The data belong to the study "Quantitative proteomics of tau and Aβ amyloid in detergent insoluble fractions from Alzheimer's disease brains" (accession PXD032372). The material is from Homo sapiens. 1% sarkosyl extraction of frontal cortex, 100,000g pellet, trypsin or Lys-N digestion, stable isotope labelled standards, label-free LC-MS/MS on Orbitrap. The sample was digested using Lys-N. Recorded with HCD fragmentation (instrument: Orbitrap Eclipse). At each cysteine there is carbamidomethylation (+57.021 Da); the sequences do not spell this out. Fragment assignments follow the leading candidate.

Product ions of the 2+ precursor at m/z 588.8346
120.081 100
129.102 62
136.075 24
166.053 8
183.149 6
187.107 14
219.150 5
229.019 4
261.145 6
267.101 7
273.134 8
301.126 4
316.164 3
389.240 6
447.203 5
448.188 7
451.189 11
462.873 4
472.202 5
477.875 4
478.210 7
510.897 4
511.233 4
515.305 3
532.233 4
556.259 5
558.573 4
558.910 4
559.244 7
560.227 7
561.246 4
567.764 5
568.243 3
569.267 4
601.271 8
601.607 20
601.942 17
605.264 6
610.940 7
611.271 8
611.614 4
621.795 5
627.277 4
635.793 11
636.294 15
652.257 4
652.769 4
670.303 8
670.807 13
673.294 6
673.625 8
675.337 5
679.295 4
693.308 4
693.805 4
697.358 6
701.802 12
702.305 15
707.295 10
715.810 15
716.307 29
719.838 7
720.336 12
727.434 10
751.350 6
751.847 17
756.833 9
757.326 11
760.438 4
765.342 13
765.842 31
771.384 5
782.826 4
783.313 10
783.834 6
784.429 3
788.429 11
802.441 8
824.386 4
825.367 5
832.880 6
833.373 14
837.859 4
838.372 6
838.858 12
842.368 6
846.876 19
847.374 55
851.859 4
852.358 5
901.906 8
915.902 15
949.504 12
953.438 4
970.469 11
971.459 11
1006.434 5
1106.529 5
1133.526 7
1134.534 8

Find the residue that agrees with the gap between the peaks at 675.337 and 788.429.
The match is leucine or isoleucine (L/I): gap 113.092, residue mass 113.084.

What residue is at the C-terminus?
Glutamate, symbol E.

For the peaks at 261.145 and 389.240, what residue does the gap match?
Delta = 128.095; match: lysine (K) (residue mass 128.095).

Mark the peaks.
120.08 Imm-F
261.15 y2
389.24 y3
515.31 b9++
675.34 b6
760.44 a7
784.43 y7-H2O
788.43 b7
802.44 y7
949.50 y8

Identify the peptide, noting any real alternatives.
KVFGNEIKLE
Chance of being right: 0.99
Competing matches: nothing close

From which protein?
Nucleolin (NCL, P19338), residues 370 to 379.

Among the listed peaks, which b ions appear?
b6, b7 and b9.

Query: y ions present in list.
y2, y3, y7 and y8.

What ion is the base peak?
The identity of the m/z 120.081 peak is Imm-F: the immonium ion of phenylalanine.